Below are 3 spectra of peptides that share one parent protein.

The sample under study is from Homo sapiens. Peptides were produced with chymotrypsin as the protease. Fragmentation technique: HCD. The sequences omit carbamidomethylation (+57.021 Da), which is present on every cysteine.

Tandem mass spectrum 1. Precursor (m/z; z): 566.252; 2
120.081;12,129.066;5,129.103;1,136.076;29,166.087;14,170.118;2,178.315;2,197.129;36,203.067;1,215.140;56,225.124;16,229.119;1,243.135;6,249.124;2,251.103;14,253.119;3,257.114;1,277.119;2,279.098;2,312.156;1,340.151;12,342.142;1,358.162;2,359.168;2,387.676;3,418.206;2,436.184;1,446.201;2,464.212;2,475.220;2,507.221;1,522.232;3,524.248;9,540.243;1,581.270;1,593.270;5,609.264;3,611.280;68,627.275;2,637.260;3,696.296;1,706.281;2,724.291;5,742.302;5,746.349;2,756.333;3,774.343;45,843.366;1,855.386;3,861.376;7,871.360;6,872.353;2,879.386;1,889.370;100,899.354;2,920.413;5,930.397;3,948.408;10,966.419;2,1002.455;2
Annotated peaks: 166.087 = y1, 253.119 = y2, 524.248 = y4, 611.280 = y5, 774.343 = y6, 387.676 = y6++, 889.370 = y7, 1002.455 = y8, 243.135 = b2, 358.162 = b3, 879.386 = b7, 966.419 = b8, 507.221 = y4-NH3, 593.270 = y5-H2O, 756.333 = y6-H2O, 871.360 = y7-H2O, 872.353 = y7-NH3, 436.184 = y7-H2O++, 225.124 = b2-H2O, 340.151 = b3-H2O, 746.349 = b6-H2O, 861.376 = b7-H2O, 948.408 = b8-H2O, 215.140 = a2, 203.067 = int DS, 229.119 = int ID, 251.103 = int YS, 279.098 = int DY, 359.168 = int SRD, 446.201 = int SRDS, 522.232 = int DYSR, 120.081 = imm(F), 136.076 = imm(Y)
Proposed sequence: EIDYSRDSF, probability 0.99

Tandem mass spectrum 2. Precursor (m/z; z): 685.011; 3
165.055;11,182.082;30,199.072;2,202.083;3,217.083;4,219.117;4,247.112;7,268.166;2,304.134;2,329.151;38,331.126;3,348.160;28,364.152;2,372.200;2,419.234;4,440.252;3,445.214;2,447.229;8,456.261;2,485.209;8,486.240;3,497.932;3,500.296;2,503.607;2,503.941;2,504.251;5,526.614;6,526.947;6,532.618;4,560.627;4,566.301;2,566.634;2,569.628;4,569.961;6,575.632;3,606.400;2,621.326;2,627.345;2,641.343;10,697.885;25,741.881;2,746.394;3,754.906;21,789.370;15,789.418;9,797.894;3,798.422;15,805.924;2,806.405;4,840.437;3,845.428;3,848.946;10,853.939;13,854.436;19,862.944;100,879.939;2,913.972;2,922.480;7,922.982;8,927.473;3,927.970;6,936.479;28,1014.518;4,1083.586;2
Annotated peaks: 182.082 = y1, 329.151 = y2, 372.200 = b3, 500.296 = b4, 789.370 = b6, 1014.518 = b8, 641.343 = b11++, 697.885 = b12++, 754.906 = b13++, 798.422 = b14++, 862.944 = b15++, 936.479 = b16++, 199.072 = b2-NH3, 746.394 = b13-NH3++, 789.418 = b14-H2O++, 853.939 = b15-H2O++, 854.436 = b15-NH3++, 927.473 = b16-H2O++, 927.970 = b16-NH3++, 202.083 = int NS, 217.083 = int SE, 268.166 = int GPL, 331.126 = int NSE, 364.152 = int SEF, 606.400 = int PKGPLI
Proposed sequence: SQRKCEPKGPLINSEFY, probability 0.99

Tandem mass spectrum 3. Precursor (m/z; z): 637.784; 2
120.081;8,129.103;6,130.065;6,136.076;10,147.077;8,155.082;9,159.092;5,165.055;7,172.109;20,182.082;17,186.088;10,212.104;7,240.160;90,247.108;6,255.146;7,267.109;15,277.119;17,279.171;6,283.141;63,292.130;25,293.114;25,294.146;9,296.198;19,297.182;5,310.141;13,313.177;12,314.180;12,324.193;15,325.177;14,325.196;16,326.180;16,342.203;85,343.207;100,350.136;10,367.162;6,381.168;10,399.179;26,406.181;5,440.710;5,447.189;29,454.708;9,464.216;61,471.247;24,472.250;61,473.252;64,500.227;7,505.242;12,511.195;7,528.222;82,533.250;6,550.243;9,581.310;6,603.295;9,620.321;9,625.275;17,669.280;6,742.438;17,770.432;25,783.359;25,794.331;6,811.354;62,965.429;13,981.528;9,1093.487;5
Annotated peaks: 182.082 = y1, 310.141 = y2, 367.162 = y3, 464.216 = y4, 399.179 = b3, 528.222 = b4, 625.275 = b5, 811.354 = b6, 406.181 = b6++, 454.708 = b7++, 965.429 = b8, 1093.487 = b9, 292.130 = y2-H2O, 293.114 = y2-NH3, 350.136 = y3-NH3, 447.189 = y4-NH3, 381.168 = b3-H2O, 511.195 = b4-NH3, 794.331 = b6-NH3, 500.227 = a4, 783.359 = a6, 283.141 = int PGQ, 550.243 = int HEPW, 120.081 = imm(F), 136.076 = imm(Y), 159.092 = imm(W)
Proposed sequence: NFHEPWPGQY, probability 0.99

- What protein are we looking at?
  Beta-galactosidase (GLB1, P16278).

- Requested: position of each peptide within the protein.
  EIDYSRDSF (33-41), NFHEPWPGQY (87-96), SQRKCEPKGPLINSEFY (254-270).

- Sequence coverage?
  In residues: 36 of 677, or 5%.